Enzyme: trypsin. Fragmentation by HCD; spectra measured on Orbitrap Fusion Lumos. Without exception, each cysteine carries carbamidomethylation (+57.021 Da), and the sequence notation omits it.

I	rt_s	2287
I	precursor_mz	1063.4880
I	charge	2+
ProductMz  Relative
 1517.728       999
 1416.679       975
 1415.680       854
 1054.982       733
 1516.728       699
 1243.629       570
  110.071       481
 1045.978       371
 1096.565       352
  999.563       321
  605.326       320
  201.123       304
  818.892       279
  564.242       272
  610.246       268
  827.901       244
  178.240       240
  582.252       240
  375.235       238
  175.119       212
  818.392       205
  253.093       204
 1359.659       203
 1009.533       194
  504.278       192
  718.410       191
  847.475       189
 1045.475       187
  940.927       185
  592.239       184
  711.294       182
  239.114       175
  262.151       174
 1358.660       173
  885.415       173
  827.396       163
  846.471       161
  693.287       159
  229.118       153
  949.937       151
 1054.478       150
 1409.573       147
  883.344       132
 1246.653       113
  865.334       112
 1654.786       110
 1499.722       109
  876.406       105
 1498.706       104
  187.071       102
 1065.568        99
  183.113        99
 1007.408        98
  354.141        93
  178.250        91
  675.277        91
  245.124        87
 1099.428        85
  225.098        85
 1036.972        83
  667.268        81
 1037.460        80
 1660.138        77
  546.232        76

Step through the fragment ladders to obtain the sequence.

The precursor's neutral mass is 2124.961 Da, given m/z 1063.4880 and charge 2+.

Here is the y series, read from the C-terminus and starting from water plus a proton (19.018):
y1 175.119: +156.101 = R
y2 262.151: +87.032 = S
y3 375.235: +113.084 = L/I
y4 504.278: +129.043 = E
y5 605.326: +101.048 = T
y6 718.410: +113.084 = L/I
y7 846.471: +128.061 = Q
y8 1009.533: +163.062 = Y
y9 1096.565: +87.032 = S
y10 1243.629: +147.064 = F
y11 1358.660: +115.031 = D
y12 1415.680: +57.020 = G
y13 1516.728: +101.048 = T
MH+ - last y ion: 609.24 = a gap (residues unknown)

Series: b; read from: N-terminus; start: a proton (1.007):
b2 229.118: +228.111 = perhaps D + L/I, or E + V, or M + P (order unknown)
b 610.246: +381.128 = a gap (residues unknown)
b 711.294: +101.048 = T
b 883.344: +172.050 = perhaps D + G (order unknown)

The steps fix <gap 228.111><gap 381.128>TGDFSYQLTELSR, where a mass stands for residues that they leave open. Each L may be isoleucine.

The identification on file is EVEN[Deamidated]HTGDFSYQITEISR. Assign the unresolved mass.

- EV: calculated 228.111, observed 228.111
- EN[Deamidated]H: calculated 381.128, observed 381.128
Total: 2124.960 Da calculated, 2124.961 Da from the precursor.

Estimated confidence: probable
Explained peaks:
110.07 immonium H
175.12 y1
201.12 a2
225.10 internal N[Deamidated]H-CO
229.12 b2
239.11 internal HT
245.12 y2-NH3
253.09 internal N[Deamidated]H
262.15 y2
354.14 internal N[Deamidated]HT
375.24 y3
504.28 y4
582.25 a5
592.24 b5-H2O
605.33 y5
610.25 b5
693.29 b6-H2O
711.29 b6
718.41 y6
818.39 y14-H2O^2
818.89 y14-NH3^2
827.40 y14^2
827.90 y14^2 13C
846.47 y7
865.33 b8-H2O
883.34 b8
940.93 y16-NH3^2
1009.53 y8
1054.48 prec-H2O^2
1054.98 prec-NH3^2
1096.57 y9
1099.43 b10-H2O
1243.63 y10
1358.66 y11
1359.66 y11 13C
1415.68 y12
1416.68 y12 13C
1498.71 y13-H2O
1516.73 y13
1517.73 y13 13C